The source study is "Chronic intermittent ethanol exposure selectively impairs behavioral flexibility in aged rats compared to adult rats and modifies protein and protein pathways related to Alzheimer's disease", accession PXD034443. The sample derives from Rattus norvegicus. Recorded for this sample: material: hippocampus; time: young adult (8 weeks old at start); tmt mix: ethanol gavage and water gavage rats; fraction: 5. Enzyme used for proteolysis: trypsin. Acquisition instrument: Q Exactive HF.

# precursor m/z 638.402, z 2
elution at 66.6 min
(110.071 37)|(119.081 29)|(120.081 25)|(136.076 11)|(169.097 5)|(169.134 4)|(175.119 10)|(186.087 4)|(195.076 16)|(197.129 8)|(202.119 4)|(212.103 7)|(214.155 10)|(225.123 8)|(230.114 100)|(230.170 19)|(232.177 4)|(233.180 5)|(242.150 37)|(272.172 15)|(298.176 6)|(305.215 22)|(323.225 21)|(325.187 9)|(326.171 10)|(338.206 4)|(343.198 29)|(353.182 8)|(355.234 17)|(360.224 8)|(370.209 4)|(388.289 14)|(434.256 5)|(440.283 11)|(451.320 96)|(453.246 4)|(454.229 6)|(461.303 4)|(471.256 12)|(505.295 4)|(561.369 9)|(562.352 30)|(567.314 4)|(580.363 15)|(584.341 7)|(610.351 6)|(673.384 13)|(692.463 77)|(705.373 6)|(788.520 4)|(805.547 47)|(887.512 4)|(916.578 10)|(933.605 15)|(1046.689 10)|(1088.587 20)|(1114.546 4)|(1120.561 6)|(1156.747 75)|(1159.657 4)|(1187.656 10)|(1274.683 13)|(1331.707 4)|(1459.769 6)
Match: TQLQLLQK(+304.21)
Est. probability: 0.99
Next best: none close
Mods: a TMTpro tag on K8; Bonds covered: 5 of 7; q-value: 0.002; From protein: Golgin A3 (Golga3, D3ZLD5); Taxon: Rattus norvegicus
Assignments:
(110.071 37) [none]|(119.081 29) [none]|(120.081 25) [none]|(136.076 11) [none]|(169.097 5) [none]|(169.134 4) [none]|(175.119 10) [none]|(186.087 4) [none]|(195.076 16) [none]|(197.129 8) [none]|(202.119 4) [a2]|(212.103 7) [b2-H2O]|(214.155 10) [QL-CO internal]|(225.123 8) [none]|(230.114 100) [b2]|(230.170 19) [none]|(232.177 4) [none]|(233.180 5) [none]|(242.150 37) [QL internal]|(272.172 15) [none]|(298.176 6) [none]|(305.215 22) [intact tag]|(323.225 21) [none]|(325.187 9) [b3-H2O]|(326.171 10) [b3-NH3]|(338.206 4) [none]|(343.198 29) [b3]|(353.182 8) [none]|(355.234 17) [LQL internal]|(360.224 8) [none]|(370.209 4) [QLQ internal]|(388.289 14) [none]|(434.256 5) [none]|(440.283 11) [none]|(451.320 96) [y1]|(453.246 4) [b4-H2O]|(454.229 6) [b4-NH3]|(461.303 4) [none]|(471.256 12) [b4]|(505.295 4) [none]|(561.369 9) [y2-H2O]|(562.352 30) [y2-NH3]|(567.314 4) [b5-NH3]|(580.363 15) [none]|(584.341 7) [b5]|(610.351 6) [none]|(673.384 13) [none]|(692.463 77) [y3]|(705.373 6) [none]|(788.520 4) [y4-NH3]|(805.547 47) [y4]|(887.512 4) [none]|(916.578 10) [y5-NH3]|(933.605 15) [y5]|(1046.689 10) [y6]|(1088.587 20) [none]|(1114.546 4) [none]|(1120.561 6) [none]|(1156.747 75) [none]|(1159.657 4) [none]|(1187.656 10) [none]|(1274.683 13) [none]|(1331.707 4) [none]|(1459.769 6) [none]